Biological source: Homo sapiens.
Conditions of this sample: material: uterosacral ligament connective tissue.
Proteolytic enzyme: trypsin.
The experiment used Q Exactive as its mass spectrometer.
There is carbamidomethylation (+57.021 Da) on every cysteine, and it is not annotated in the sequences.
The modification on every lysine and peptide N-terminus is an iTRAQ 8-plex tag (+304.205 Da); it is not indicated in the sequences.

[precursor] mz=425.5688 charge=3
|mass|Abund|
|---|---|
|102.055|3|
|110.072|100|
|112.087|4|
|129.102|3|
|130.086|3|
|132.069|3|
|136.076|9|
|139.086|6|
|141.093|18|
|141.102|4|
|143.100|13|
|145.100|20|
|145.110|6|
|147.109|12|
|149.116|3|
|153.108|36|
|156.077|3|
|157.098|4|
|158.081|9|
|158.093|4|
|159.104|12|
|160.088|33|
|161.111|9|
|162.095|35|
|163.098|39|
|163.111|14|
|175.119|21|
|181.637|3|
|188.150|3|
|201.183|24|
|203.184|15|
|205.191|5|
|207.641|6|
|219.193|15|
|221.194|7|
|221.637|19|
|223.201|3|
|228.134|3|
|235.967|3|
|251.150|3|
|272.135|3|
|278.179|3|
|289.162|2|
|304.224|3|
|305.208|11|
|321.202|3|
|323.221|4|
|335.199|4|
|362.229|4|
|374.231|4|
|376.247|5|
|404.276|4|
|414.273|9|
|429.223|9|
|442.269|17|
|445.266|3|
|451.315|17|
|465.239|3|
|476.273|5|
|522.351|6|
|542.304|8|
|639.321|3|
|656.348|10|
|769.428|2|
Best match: HLNLGM[Oxidation]NR
Assignment confidence: highly likely, 90%
Other contenders: none found
Elemental formula: C46[13C]7H91N18[15N]O15S
Calculated monoisotopic mass: 1273.6868 Da
Precursor error: -1.7 ppm
Explained intensity: 31%
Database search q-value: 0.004
Protein match: Ras suppressor protein 1 (RSU1, Q15404)
Location: 90-97
Organism: Homo sapiens
Fragment annotation: 110.072 Imm-H | 175.119 y1+ | 221.637 b1++ | 442.269 b1+ | 305.208 intact tag | 414.273 a1+ | 542.304 y5-CH4SO+ | 158.093 y1-NH3+ | 335.199 b3++ | 112.087 Imm-R-NH3 | 272.135 y2-NH3+ | 278.179 b2++ | 769.428 y7-CH4SO+ | 289.162 y2+